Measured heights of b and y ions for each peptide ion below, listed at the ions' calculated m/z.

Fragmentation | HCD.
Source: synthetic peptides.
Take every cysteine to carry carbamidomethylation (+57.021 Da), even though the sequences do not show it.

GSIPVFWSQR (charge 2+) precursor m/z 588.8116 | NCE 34
- 145.061, 0.02 b2
- 175.119, 0.12 y1
- 258.145, 0.02 b3
- 303.178, 0.03 y2
- 355.198, 0.01 b4
- 362.182, 0.01 y5^2
- 390.210, 0.11 y3
- 460.243, 0.15 y7^2
- 576.289, 0.23 y4
- 723.357, 0.80 y5
- 822.426, 0.27 y6
- 919.478, 1.00 y7
- 1032.562, 0.01 y8

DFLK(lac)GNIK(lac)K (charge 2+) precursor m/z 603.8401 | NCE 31
- 147.113, 1.00 y1
- 263.103, 0.54 b2
- 347.229, 0.30 y2
- 374.187, 0.01 b6^2
- 376.187, 0.07 b3
- 416.250, 0.10 y6^2
- 460.313, 0.07 y3
- 472.792, 0.15 y7^2
- 574.356, 0.06 y4
- 576.303, 0.02 b4
- 631.377, 0.61 y5
- 831.493, 0.37 y6
- 860.451, 0.02 b7
- 944.578, 0.12 y7

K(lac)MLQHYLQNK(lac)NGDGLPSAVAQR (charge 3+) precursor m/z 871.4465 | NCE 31
- 175.119, 0.22 y1
- 303.178, 0.04 y2
- 332.164, 0.12 b2
- 364.706, 0.16 y7^2
- 374.215, 0.09 y3
- 421.248, 0.01 y8^2
- 437.218, 0.01 b6^2
- 445.248, 0.04 b3
- 473.283, 0.07 y4
- 544.320, 0.08 y5
- 557.789, 0.02 b8^2
- 614.811, 0.02 b9^2
- 631.352, 0.08 y6
- 710.365, 0.06 b5
- 714.869, 0.13 b10^2
- 728.405, 1.00 y7
- 749.884, 0.03 y14^2
- 800.401, 0.01 b12^2
- 813.913, 0.01 y15^2
- 841.489, 0.04 y8
- 873.429, 0.07 b6
- 886.425, 0.02 b14^2
- 898.510, 0.18 y9
- 986.513, 0.11 b7
- 991.494, 0.01 b16^2
- 1013.537, 0.03 y10
- 1070.559, 0.11 y11
- 1114.571, 0.08 b8
- 1141.088, 0.02 y20^2
- 1184.602, 0.06 y12
- 1228.614, 0.08 b9
- 1384.718, 0.04 y13
- 1428.730, 0.04 b10
- 1626.819, 0.01 y15
- 1714.822, 0.01 b13
- 1884.927, 0.01 b15

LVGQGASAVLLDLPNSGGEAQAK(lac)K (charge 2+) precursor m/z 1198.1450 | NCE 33
- 147.113, 0.03 y1
- 213.160, 0.11 b2
- 270.181, 0.02 b3
- 347.229, 0.15 y2
- 398.240, 0.05 b4
- 418.266, 0.17 y3
- 455.261, 0.02 b5
- 526.298, 0.02 b6
- 546.325, 0.10 y4
- 613.330, 0.02 b7
- 617.362, 0.20 y5
- 684.367, 0.12 b8
- 746.404, 0.04 y6
- 783.436, 0.10 b9
- 803.426, 0.07 y7
- 860.447, 0.13 y8
- 896.520, 0.05 b10
- 947.479, 0.16 y9
- 1009.604, 0.02 b11
- 1061.522, 0.06 y10
- 1124.631, 0.02 b12
- 1158.575, 1.00 y11
- 1271.659, 0.35 y12
- 1386.686, 0.32 y13
- 1499.770, 0.22 y14
- 1612.854, 0.28 y15
- 1711.922, 0.09 y16
- 1782.960, 0.05 y17
- 1869.992, 0.05 y18

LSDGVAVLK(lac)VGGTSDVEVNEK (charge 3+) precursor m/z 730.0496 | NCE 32
- 147.113, 0.45 y1
- 201.123, 0.53 b2
- 276.155, 0.04 y2
- 316.150, 0.17 b3
- 373.172, 0.29 b4
- 390.198, 0.41 y3
- 472.240, 0.51 b5
- 489.267, 0.27 y4
- 543.277, 0.26 b6
- 556.322, 0.12 b11^2
- 618.309, 0.46 y5
- 642.346, 0.47 b7
- 717.378, 0.68 y6
- 755.430, 0.39 b8
- 773.902, 0.08 y14^2
- 823.436, 0.05 y15^2
- 832.405, 0.23 y7
- 899.975, 0.05 b18^2
- 919.437, 0.29 y8
- 955.546, 0.12 b9
- 994.513, 0.04 y19^2
- 1020.484, 0.14 y9
- 1077.506, 0.17 y10
- 1134.527, 1.00 y11
- 1233.596, 0.30 y12

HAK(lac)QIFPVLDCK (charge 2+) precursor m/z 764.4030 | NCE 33
- 147.113, 1.00 y1
- 209.103, 0.92 b2
- 409.219, 0.35 b3
- 537.278, 0.49 b4
- 650.362, 0.66 b5
- 797.430, 0.60 b6
- 993.552, 0.32 b8
- 1221.663, 0.26 b10

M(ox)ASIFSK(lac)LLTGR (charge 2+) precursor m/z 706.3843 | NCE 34
- 175.119, 0.49 y1
- 333.188, 0.02 y3
- 419.196, 0.18 b4
- 446.272, 0.05 y4
- 540.294, 0.08 b9^2
- 559.356, 0.02 y5
- 566.264, 0.09 b5
- 632.867, 0.03 y11^2
- 653.296, 0.05 b6
- 759.472, 0.24 y6
- 846.504, 1.00 y7
- 1106.657, 0.02 y9

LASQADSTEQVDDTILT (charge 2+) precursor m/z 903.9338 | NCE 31
- 120.066, 0.02 y1
- 185.128, 0.12 b2
- 233.150, 0.24 y2
- 272.160, 0.03 b3
- 346.234, 0.01 y3
- 400.219, 0.06 b4
- 447.281, 0.01 y4
- 471.256, 0.06 b5
- 586.283, 0.11 b6
- 673.315, 0.02 b7
- 677.335, 0.01 y6
- 774.363, 0.04 b8
- 904.462, 1.00 y8
- 1031.464, 0.11 b10
- 1033.505, 0.02 y9
- 1130.532, 0.07 b11
- 1245.559, 0.02 b12
- 1360.586, 0.01 b13
- 1461.634, 0.01 b14
- 1574.718, 0.01 b15

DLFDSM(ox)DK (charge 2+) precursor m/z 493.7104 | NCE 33
- 147.113, 0.29 y1
- 229.118, 0.46 b2
- 262.140, 0.20 y2
- 379.655, 0.04 y6^2
- 409.175, 0.10 y3
- 496.207, 0.61 y4
- 611.234, 0.70 y5
- 758.303, 1.00 y6

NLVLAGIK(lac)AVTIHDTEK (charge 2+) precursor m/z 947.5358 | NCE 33
- 147.113, 0.09 y1
- 228.134, 0.77 b2
- 327.203, 1.00 b3
- 377.203, 0.07 y3
- 440.287, 0.16 b4
- 492.230, 0.10 y4
- 511.324, 0.06 b5
- 568.345, 0.15 b6
- 629.289, 0.59 y5
- 681.429, 0.04 b7
- 742.373, 0.16 y6
- 843.421, 0.35 y7
- 942.489, 0.24 y8
- 1013.526, 0.38 y9
- 1213.642, 0.46 y10
- 1326.726, 0.12 y11
- 1383.748, 0.53 y12
- 1454.785, 0.40 y13
- 1567.869, 0.27 y14

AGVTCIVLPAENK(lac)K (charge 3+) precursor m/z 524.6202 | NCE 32
- 129.066, 0.04 b2
- 147.113, 0.82 y1
- 228.134, 0.77 b3
- 329.182, 0.04 b4
- 331.179, 0.03 y5^2
- 347.229, 0.12 y2
- 379.706, 0.96 y6^2
- 436.248, 0.09 y7^2
- 461.272, 0.11 y3
- 489.213, 0.05 b5
- 590.314, 0.22 y4
- 602.297, 0.04 b6
- 661.352, 0.32 y5
- 672.863, 0.12 y11^2
- 701.365, 0.12 b7
- 758.404, 1.00 y6
- 871.488, 0.12 y7

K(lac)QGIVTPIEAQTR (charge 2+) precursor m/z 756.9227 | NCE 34
- 175.119, 0.09 y1
- 276.167, 0.04 y2
- 329.182, 0.45 b2
- 386.203, 0.48 b3
- 404.225, 0.03 y3
- 475.262, 0.13 y4
- 499.287, 0.15 b4
- 604.305, 0.06 y5
- 717.389, 0.03 y6
- 814.442, 0.78 y7
- 915.489, 0.65 y8
- 1014.558, 0.92 y9
- 1127.642, 0.10 y10
- 1184.663, 1.00 y11
- 1312.722, 0.08 y12

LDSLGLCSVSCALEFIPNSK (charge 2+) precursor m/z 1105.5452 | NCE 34
- 147.113, 0.18 y1
- 229.118, 0.14 b2
- 234.145, 0.13 y2
- 316.150, 0.16 b3
- 348.188, 0.08 y3
- 445.241, 1.00 y4
- 486.256, 0.07 b5
- 558.325, 0.09 y5
- 599.340, 0.14 b6
- 705.393, 0.08 y6
- 1265.620, 0.14 y11
- 1364.688, 0.08 y12

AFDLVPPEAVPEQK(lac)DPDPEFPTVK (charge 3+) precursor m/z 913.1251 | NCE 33
- 147.113, 0.16 y1
- 219.113, 0.17 b2
- 246.181, 0.08 y2
- 334.140, 1.00 b3
- 347.229, 0.06 y3
- 444.282, 0.48 y4
- 447.224, 0.29 b4
- 546.292, 0.10 b5
- 591.350, 0.22 y5
- 817.445, 0.73 y7
- 932.472, 0.07 y8
- 1029.525, 0.49 y9
- 1096.542, 0.12 y19^2
- 1698.822, 0.17 y14